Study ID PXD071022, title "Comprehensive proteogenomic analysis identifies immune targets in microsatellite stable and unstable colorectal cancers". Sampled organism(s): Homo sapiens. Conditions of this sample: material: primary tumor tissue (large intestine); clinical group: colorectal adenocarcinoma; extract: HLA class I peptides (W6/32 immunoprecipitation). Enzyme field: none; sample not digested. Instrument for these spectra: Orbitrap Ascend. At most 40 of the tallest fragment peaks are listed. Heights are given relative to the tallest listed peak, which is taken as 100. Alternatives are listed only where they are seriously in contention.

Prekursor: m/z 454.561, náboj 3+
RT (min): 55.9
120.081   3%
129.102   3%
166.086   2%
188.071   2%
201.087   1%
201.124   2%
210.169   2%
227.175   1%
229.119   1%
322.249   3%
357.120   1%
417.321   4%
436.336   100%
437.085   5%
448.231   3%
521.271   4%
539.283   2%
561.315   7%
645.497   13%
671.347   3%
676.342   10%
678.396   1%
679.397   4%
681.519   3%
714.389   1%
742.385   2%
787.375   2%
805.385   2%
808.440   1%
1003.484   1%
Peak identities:
* 448.231 = y3+ +RSW
* 561.315 = y4+ +L
* 676.342 = y5+ +D
* 805.385 = y6+ +E
* 1003.484 = y8+ +PT
* 787.375 = y6-H2O+
* 539.283 = b5-H2O+
Suggested sequence: ETKPTEDLRSW, probability 90%
Modified residues: none | Monoisotopic mass: 1360.6623 Da | Share of listed intensity explained: 15% | Cleavages seen: 5 of 10 | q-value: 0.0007 | Organism: Homo sapiens | Residues whose order the peaks leave open: E1-K3, P4-T5, R9-W11